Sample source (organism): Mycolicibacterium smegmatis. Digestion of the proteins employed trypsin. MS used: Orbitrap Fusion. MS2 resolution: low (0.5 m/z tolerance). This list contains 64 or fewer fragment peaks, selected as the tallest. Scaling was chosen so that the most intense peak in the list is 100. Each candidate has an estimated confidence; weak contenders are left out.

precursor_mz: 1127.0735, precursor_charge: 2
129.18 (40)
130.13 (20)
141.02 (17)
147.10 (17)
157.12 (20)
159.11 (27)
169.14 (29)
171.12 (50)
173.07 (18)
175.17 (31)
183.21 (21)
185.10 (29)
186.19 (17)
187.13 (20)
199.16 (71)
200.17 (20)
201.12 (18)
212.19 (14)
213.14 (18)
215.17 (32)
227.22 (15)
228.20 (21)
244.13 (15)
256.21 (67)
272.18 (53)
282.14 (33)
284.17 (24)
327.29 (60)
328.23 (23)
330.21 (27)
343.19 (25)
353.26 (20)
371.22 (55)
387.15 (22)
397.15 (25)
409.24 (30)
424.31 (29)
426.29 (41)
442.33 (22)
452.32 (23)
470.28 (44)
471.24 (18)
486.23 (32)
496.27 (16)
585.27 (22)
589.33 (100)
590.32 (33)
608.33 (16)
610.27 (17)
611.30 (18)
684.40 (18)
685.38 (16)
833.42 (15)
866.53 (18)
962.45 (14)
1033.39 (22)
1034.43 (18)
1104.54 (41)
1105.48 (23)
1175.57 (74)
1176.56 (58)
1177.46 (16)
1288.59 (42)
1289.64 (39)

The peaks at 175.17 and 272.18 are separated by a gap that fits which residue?
For a gap of 97.01, the match is proline (P), with residue mass 97.05.

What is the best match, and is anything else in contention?
VVGVDVDPALIAAAEEDYPGPR 99%

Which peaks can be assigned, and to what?
y1 at 175.17, y2 at 272.18, y4 at 426.29, y5 at 589.33, y7 at 833.42, y8 at 962.45, y9 at 1033.39, y10 at 1104.54, y11 at 1175.57, y12 at 1288.59, b2 at 199.16, b3 at 256.21, b5 at 470.28, b7 at 684.40, y1-H2O at 157.12, y4-NH3 at 409.24, b5-H2O at 452.32, a2 at 171.12, a3 at 228.20, a4 at 327.29, a5 at 442.33, b5 iso1 at 471.24, y5 iso1 at 590.32, y9 iso1 at 1034.43, y10 iso1 at 1105.48, y11 iso1 at 1176.56, y12 iso1 at 1289.64

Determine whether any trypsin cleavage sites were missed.
The peptide contains none.

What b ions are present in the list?
b2, b3, b5 and b7.

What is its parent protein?
SAM-dependent methyltransferase (MSMEG_3430, A0QXU6), residues 73 to 94.